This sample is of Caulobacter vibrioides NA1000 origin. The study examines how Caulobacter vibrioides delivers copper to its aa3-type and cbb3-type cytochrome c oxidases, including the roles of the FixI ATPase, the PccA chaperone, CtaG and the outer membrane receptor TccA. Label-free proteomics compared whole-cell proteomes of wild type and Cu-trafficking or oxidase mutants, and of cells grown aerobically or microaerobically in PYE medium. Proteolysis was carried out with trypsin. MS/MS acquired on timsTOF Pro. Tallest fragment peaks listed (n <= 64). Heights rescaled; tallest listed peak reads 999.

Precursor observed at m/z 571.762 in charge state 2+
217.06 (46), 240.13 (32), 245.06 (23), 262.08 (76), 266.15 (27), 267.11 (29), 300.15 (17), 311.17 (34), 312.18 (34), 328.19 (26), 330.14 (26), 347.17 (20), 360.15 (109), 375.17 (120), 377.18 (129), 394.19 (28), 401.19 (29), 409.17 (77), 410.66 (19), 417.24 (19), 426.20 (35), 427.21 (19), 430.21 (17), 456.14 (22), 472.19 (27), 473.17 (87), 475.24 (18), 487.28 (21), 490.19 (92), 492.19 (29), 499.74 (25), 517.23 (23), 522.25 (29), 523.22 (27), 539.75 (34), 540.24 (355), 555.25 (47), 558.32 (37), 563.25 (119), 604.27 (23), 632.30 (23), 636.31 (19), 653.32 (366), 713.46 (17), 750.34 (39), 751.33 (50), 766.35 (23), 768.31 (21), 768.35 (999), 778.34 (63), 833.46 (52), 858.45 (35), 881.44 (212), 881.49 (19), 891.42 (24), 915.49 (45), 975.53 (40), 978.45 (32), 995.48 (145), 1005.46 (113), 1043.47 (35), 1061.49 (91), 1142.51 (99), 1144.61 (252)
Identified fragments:
377.18  y3 +SDR
540.24  y4 +Y
653.32  y5 +L
768.35  y6 +D
881.44  y7 +I
995.48  y8 +N
262.08  b2 +M[Oxidation]N
375.17  b3 +I
490.19  b4 +D
766.35  b6 +LY
360.15  y3-NH3
523.22  y4-NH3
750.34  y6-H2O
751.33  y6-NH3
978.45  y8-NH3
245.06  b2-NH3
311.17  b3-CH4SO
426.20  b4-CH4SO
472.19  b4-H2O
473.17  b4-NH3
347.17  a3
563.25  precursor-NH3^2
1142.51  precursor
First choice: M[Oxidation]NIDLYSDR [99%]
Formula: C47H75N13O18S; Calculated monoisotopic mass: 1141.5074 Da; Bond coverage: 6 of 8; Organism: Caulobacter vibrioides